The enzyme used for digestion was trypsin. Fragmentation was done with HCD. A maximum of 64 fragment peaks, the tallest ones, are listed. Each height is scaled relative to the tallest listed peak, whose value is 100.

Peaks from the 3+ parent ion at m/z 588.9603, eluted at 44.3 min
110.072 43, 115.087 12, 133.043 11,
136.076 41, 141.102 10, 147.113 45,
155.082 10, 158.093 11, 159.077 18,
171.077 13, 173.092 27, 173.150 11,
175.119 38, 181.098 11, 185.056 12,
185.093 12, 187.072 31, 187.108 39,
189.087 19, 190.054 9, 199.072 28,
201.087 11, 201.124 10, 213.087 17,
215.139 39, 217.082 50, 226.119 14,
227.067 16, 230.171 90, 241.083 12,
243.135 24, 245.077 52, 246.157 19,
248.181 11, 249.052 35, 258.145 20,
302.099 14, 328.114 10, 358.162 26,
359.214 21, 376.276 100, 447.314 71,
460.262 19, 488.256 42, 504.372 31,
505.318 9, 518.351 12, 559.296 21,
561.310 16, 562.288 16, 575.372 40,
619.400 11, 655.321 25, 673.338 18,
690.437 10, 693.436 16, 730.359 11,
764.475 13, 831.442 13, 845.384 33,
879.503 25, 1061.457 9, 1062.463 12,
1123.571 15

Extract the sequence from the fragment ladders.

The 3+ precursor at m/z 588.9603 corresponds to a neutral mass of 1763.859 Da.

We read the y series from the C-terminus, starting from water plus a proton (19.018):
y1 376.276: +357.258 = K(+229.16)
y2 447.314: +71.038 = A
y3 518.351: +71.037 = A
y4 575.372: +57.021 = G
From the final y ion to the full peptide (MH+): 1189.49 = residues not identified by this step

Series: b; read from: N-terminus; start: a proton (1.007):
b1 359.214: +358.207 = E with the terminal +229.16
b2 488.256: +129.042 = E
b3 559.296: +71.040 = A
b4 673.338: +114.042 = N
b5 730.359: +57.021 = G
b6 845.384: +115.025 = D
b8 1061.457: +216.073 = a gap consistent with D + T, or E + S

The complement of y 575.372 lies 129.04 from b 1061.457: E

So far the sequence reads [TMT6plex]-EEANGD{216.073}EGAAK[TMT6plex], with masses in place of the unread parts.

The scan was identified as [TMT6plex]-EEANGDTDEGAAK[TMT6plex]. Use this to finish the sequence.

216.073 Da is TD, whose residues add up to 216.075.
Total: 1763.858 Da calculated, 1763.859 Da from the precursor.

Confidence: almost certain
Ions assigned: 230.171: whole tag; 302.099: int(DEG); 359.214: b1; 376.276: y1; 447.314: y2; 460.262: a2; 488.256: b2; 518.351: y3; 559.296: b3; 575.372: y4; 655.321: b4-18; 673.338: b4; 730.359: b5; 845.384: b6; 1061.457: b8; 1062.463: b8 iso1